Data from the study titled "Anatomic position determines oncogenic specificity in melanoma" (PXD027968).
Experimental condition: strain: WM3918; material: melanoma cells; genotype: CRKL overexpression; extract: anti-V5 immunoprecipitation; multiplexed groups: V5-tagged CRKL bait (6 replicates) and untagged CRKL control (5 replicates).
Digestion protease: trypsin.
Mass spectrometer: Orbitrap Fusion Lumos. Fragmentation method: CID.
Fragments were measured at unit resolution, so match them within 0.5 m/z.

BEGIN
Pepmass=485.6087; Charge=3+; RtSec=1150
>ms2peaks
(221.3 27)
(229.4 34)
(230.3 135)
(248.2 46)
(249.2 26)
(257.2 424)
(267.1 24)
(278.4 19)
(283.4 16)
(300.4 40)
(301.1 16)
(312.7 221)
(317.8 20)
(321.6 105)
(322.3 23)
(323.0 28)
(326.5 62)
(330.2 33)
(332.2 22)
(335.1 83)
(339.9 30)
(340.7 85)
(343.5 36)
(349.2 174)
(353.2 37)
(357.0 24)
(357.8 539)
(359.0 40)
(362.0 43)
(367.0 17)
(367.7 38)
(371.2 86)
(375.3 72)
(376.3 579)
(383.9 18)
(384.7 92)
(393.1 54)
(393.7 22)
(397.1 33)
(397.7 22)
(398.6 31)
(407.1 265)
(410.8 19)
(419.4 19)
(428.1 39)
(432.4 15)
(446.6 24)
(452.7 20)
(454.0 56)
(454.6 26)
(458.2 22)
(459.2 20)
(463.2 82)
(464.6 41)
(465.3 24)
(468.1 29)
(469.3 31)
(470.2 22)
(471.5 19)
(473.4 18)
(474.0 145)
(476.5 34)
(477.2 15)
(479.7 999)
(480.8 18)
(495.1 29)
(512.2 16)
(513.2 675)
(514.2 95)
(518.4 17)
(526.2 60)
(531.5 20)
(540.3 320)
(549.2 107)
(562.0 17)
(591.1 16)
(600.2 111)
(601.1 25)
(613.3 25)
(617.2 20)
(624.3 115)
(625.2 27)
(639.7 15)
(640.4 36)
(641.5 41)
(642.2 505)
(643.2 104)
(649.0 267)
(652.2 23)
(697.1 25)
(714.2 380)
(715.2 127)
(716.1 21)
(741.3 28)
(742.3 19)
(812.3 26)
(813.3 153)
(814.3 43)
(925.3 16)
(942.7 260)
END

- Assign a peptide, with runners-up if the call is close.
  [TMT6plex]-QQNNVEHK[TMT6plex] (prob. 99%)

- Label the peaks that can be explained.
  257.2 y2++ | 321.6 y3++ | 330.2 a1 | 357.8 b4++ | 371.2 y4++ | 376.3 y1 | 407.1 b5++ | 428.1 y5++ | 458.2 a2 | 479.7 precursor-H2O+++ | 513.2 y2 | 514.2 y2 13C | 540.3 b7++ | 549.2 y7++ | 600.2 b3 | 601.1 b3 13C | 624.3 y3-H2O | 642.2 y3 | 643.2 y3 13C | 714.2 b4 | 715.2 b4 13C | 741.3 y4 | 813.3 b5 | 814.3 b5 13C